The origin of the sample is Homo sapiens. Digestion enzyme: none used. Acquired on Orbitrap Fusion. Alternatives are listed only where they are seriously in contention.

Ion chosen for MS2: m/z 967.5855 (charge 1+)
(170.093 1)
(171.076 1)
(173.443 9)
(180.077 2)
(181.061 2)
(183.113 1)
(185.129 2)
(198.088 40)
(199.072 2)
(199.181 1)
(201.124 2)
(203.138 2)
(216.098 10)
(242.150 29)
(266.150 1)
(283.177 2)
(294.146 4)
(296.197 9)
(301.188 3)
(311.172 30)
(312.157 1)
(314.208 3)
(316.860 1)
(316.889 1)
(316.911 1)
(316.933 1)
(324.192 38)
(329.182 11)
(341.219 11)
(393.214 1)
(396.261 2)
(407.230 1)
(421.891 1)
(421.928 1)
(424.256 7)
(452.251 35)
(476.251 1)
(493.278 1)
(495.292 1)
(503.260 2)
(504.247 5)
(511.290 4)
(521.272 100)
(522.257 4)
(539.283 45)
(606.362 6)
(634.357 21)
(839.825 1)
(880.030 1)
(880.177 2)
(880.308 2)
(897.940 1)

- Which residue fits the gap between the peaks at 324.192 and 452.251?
  Delta = 128.059; match: glutamine (Q) (residue mass 128.059).

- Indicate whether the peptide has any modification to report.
  Affirmative: cyclisation to pyroglutamate on the N-terminus.

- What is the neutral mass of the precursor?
  (m/z − 1.00728) × 1 = 966.578 Da.

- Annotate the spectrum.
  203.138: y2
324.192: b3
452.251: b4
539.283: b5
185.129: y2-H2O
521.272: b5-H2O
522.257: b5-NH3
634.357: b6-H2O
183.113: a2
296.197: a3
424.256: a4
511.290: a5
198.088: internal-QS-H2O
201.124: internal-SL
216.098: internal-QS
242.150: internal-IQ
311.172: internal-IQS-H2O
314.208: internal-SLI
329.182: internal-IQS
341.219: internal-VIQ

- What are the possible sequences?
  (pyro)-QVIQSLIAL [high]

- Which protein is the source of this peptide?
  Ubiquitin-conjugating enzyme E2 L3 (UBE2L3, P68036), residues 103 to 111; number of other genes with the same peptide: 1.

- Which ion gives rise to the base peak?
  m/z 521.272 = b5-H2O; the first 5 residues (QVIQS), charge 1+ after loss of water.

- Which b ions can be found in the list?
  b3, b4 and b5.